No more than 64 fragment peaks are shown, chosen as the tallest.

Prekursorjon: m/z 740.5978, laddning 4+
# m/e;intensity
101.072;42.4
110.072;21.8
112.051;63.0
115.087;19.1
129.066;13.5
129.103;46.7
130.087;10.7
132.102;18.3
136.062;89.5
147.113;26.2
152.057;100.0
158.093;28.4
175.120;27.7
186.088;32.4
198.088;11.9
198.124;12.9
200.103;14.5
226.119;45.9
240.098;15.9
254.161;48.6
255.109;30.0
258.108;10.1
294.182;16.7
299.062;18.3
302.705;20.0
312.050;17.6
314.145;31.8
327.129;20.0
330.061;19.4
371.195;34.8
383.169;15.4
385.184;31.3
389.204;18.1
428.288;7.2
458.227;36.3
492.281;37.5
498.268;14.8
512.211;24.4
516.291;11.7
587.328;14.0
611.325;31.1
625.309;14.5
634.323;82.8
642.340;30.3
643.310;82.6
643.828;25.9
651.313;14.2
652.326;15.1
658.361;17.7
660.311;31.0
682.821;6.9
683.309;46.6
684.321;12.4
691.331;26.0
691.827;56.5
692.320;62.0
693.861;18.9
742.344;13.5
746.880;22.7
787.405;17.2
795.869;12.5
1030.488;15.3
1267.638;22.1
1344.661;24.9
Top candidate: NAQAIQQAAGNSSQPQPADS[Phospho]KEAAQAAAR [strong, 90%]
Modified residues: phosphorylation on S20 | Elemental formula: C116H192N41O48P | Calculated mass: 2958.3581 Da | Precursor mass error: +1.3 ppm | Matched intensity: 26% | Residues whose order the peaks leave open: N1-A2, Q6-Q14, P15-Q16, P17-K21, Q25-A28
Annotated peaks: 634.323 y13-H3PO4++, 683.309 y13++, 101.072 immonium Q, 186.088 b2, 314.145 b3, 385.184 b4, 158.093 a2, 175.120 y1, 746.880 y15-H3PO4++, 1267.638 y13-H3PO4, 658.361 y7, 787.405 y8, 498.268 b5, 200.103 internal AAG, 587.328 y6, 795.869 y15++, 516.291 y5

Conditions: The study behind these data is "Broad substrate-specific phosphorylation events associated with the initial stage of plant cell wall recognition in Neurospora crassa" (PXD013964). Sample organism: Neurospora crassa. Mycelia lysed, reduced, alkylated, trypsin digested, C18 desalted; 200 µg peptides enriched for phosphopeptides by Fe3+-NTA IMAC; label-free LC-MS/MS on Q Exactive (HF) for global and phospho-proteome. Conditions of this sample: strain: FGSC 2489; genotype: wild type; medium: Vogel's salts, pre-grown on 2% sucrose; treatment: D-glucose; dose: 2 mM; time: 2 minute; extract: IMAC phosphopeptide enrichment. The protease here was trypsin.